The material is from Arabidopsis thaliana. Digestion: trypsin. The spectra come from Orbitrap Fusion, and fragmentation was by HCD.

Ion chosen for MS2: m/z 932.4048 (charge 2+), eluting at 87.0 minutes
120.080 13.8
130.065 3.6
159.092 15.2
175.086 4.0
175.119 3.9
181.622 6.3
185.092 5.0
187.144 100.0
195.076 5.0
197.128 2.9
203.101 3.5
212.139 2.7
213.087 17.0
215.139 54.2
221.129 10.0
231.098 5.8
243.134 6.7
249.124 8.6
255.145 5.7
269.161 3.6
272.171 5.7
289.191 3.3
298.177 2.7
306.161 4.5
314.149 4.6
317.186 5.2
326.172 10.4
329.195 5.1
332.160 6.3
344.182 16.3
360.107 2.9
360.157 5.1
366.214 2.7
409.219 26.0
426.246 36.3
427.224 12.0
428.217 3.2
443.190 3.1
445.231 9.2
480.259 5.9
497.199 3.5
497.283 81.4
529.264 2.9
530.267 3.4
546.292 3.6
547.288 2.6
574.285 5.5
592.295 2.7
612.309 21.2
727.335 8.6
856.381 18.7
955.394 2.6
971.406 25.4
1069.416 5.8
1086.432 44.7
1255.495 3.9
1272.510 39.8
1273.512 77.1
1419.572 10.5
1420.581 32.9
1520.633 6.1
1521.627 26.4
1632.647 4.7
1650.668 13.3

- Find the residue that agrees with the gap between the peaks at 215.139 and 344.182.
  The gap comes to 129.043. The residue that fits is glutamate (E), residue mass 129.043.

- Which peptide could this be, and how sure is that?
  TLETFWDDEDDAPGPR
Confidence: very strong

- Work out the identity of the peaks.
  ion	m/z
y1	175.119
y2	272.171
y3	329.195
y4	426.246
y5	497.283
y6	612.309
y7	727.335
y8	856.381
y9	971.406
y10	1086.432
y11	1272.510
y12	1419.572
y13	1520.633
b2	215.139
b3	344.182
b4	445.231
b5	592.295
y2-NH3	255.145
y4-NH3	409.219
y5-NH3	480.259
y10-NH3	1069.416
y11-NH3	1255.495
y14-NH3	1632.647
b2-H2O	197.128
b3-H2O	326.172
b4-H2O	427.224
b5-H2O	574.285
a2	187.144
int. ET-CO	203.101
int. ET-H2O	213.087
int. TF-CO	221.129
int. ET	231.098
int. LE	243.134
int. TF	249.124
int. DDE	360.107
imm. F	120.080
imm. W	159.092

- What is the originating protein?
  Serine/threonine-protein phosphatase BSL1 (BSL1, Q8L7U5), residues 15 to 30; the same sequence is also encoded elsewhere (other genes: 2).

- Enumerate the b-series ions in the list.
  b2, b3, b4 and b5.

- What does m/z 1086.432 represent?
  m/z: 1086.432 | Ion: y10 | Description: the last 10 residues (DDEDDAPGPR), charge 1+